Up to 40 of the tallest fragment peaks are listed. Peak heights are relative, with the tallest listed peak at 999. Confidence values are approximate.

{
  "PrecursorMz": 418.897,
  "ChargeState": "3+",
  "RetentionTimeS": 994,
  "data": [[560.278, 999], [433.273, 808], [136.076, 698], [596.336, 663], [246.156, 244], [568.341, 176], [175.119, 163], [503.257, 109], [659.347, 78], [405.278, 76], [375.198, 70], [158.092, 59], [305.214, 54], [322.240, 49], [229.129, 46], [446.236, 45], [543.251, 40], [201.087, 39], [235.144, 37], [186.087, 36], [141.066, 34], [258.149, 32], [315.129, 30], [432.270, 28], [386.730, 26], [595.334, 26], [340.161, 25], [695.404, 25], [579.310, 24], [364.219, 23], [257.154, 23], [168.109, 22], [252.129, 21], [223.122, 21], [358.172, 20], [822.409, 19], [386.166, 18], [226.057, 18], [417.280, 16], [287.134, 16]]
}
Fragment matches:
175.119 y1
246.156 y2
375.198 y3
446.236 y4
503.257 y5
252.129 y5++
560.278 y6
659.347 y7
822.409 y8
433.273 b1
596.336 b2
695.404 b3
158.092 y1-NH3
229.129 y2-NH3
358.172 y3-NH3
543.251 y6-NH3
579.310 b2-NH3
405.278 a1
568.341 a2
186.087 internal-GGA
201.087 internal-AE
315.129 internal-GGAE
136.076 Y immonium
305.214 whole tag
Shortlist: {"[TMTpro]-QYVGGAEAR": "99%"}
Chemical formula: C48[13C]7H88N14[15N]2O17 | Calculated monoisotopic mass: 1253.6689 Da | Bonds covered: 8 of 8 | From protein: Streptavidin (P22629) | Species: Streptomyces avidinii | Termini: one end was not made by the enzyme

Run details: This one is from Mus musculus. Sample details: extract: streptavidin-enriched biotinylated proteins; fraction: fraction 2. The protease here was trypsin. Dissociation method: HCD.